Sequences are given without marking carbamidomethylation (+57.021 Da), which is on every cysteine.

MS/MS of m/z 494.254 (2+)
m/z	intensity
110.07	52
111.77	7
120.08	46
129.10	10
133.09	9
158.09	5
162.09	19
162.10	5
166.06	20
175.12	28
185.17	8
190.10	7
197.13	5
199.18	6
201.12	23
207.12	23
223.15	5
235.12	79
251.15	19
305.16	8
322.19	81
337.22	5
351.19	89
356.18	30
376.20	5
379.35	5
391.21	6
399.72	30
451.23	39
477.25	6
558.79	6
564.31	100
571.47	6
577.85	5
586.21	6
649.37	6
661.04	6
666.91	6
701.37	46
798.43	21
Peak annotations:
175.12,y1 +R
322.19,y2 +F
451.23,y3 +E
564.31,y4 +L
701.37,y5 +H
351.19,y5^2+
798.43,y6 +P
399.72,y6^2+
158.09,y1-NH3
305.16,y2-NH3
162.09,a1
207.12,int(PH-CO)
223.15,int(HL-CO)
235.12,int(PH)
251.15,int(HL)
477.25,int(PHLE)
110.07,H immonium
120.08,F immonium
Candidates, best first:
  [Acetyl]-FPHLEFR, high
Calculated mass: 986.4974 Da; Matched intensity: 78%; Bond coverage: 6 of 6; Protein match: Porphobilinogen deaminase (HMBS, P08397); Residues: 158-164; Protein's organism: Homo sapiens; Order not fixed by the main ion series: none

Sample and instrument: Sample origin: Homo sapiens. Protease for the digest: trypsin. Fragmented by HCD.